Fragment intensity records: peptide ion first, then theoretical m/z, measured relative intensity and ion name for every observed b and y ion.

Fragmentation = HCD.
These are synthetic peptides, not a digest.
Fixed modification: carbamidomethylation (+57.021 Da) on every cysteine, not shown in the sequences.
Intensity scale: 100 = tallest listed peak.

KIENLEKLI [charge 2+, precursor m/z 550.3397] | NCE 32
132.102=26% "y1"
242.186=14% "b2"
245.186=47% "y2"
371.229=21% "b3"
373.281=23% "y3"
484.792=70% "b8^2"
502.324=9% "y4"
598.356=25% "b5"
727.398=100% "b6"
729.451=7% "y6"
855.493=81% "b7"
858.493=30% "y7"
968.578=21% "b8"
971.577=14% "y8"

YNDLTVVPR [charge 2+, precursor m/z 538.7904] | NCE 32
175.119=6% "y1"
272.172=30% "y2"
278.114=7% "b2"
371.240=25% "y3"
393.140=40% "b3"
470.309=43% "y4"
506.225=3% "b4"
571.356=100% "y5"
607.272=2% "b5"
684.440=22% "y6"
799.467=17% "y7"
913.510=16% "y8"

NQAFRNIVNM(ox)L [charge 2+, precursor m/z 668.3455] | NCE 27
132.102=6% "y1"
243.109=46% "b2"
279.137=52% "y2"
314.146=22% "b3"
366.183=2% "b6^2"
393.180=59% "y3"
422.725=8% "b7^2"
461.214=2% "b4"
472.259=11% "b8^2"
492.249=12% "y4"
511.776=3% "y8^2"
529.281=37% "b9^2"
602.798=45% "b10^2"
605.333=4% "y5"
617.315=7% "b5"
731.358=8% "b6"
844.442=37% "b7"
875.477=9% "y7"
943.511=100% "b8"
1022.545=17% "y8"
1057.554=39% "b9"
1093.582=31% "y9"
1204.589=2% "b10"

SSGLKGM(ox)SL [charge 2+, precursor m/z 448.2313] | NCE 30
132.102=39% "y1"
175.071=69% "b2"
219.134=49% "y2"
232.093=11% "b3"
339.168=17% "b7^2"
345.177=10% "b4"
382.684=6% "b8^2"
404.715=6% "y8^2"
473.272=6% "b5"
530.293=9% "b6"
551.286=31% "y5"
664.370=11% "y6"
677.329=40% "b7"
721.391=100% "y7"
764.361=42% "b8"
808.423=14% "y8"

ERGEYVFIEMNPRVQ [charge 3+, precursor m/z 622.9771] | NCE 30
147.076=40% "y1"
246.145=4% "y2"
250.153=7% "y4^2"
286.151=2% "b2"
367.677=5% "b6^2"
372.695=3% "y6^2"
402.246=4% "y3"
441.211=15% "b7^2"
472.215=5% "b4"
493.758=3% "y8^2"
497.753=5% "b8^2"
499.299=94% "y4"
562.275=3% "b9^2"
613.342=65% "y5"
635.278=23% "b5"
734.347=83% "b6"
744.382=67% "y6"
811.393=4% "b13^2"
860.927=3% "b14^2"
873.425=69% "y7"
881.415=100% "b7"
986.509=24% "y8"
994.499=26% "b8"
1123.542=30% "b9"
1133.577=6% "y9"
1254.582=2% "b10"
1368.625=2% "b11"

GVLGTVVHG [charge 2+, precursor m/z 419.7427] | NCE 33
157.097=28% "b2"
213.098=100% "y2"
270.181=4% "b3"
312.167=24% "y3"
411.235=8% "y4"
512.283=13% "y5"
569.304=49% "y6"
682.388=23% "y7"

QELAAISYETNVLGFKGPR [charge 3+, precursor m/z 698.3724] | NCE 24
258.108=17% "b2"
329.193=6% "y3"
331.193=2% "y6^2"
371.193=11% "b3"
387.735=2% "y7^2"
442.230=4% "b4"
457.288=2% "y4"
513.267=4% "b5"
544.814=6% "y10^2"
604.357=2% "y5"
609.336=14% "y11^2"
626.351=3% "b6"
661.378=11% "y6"
690.867=21% "y12^2"
734.383=100% "y13^2"
774.462=12% "y7"
790.925=56% "y14^2"
826.444=52% "y15^2"
861.962=38% "y16^2"
873.531=2% "y8"
911.473=1% "b17^2"
918.504=35% "y17^2"
983.026=4% "y18^2"
987.573=3% "y9"
1088.621=3% "y10"
1217.664=2% "y11"
1467.759=2% "y13"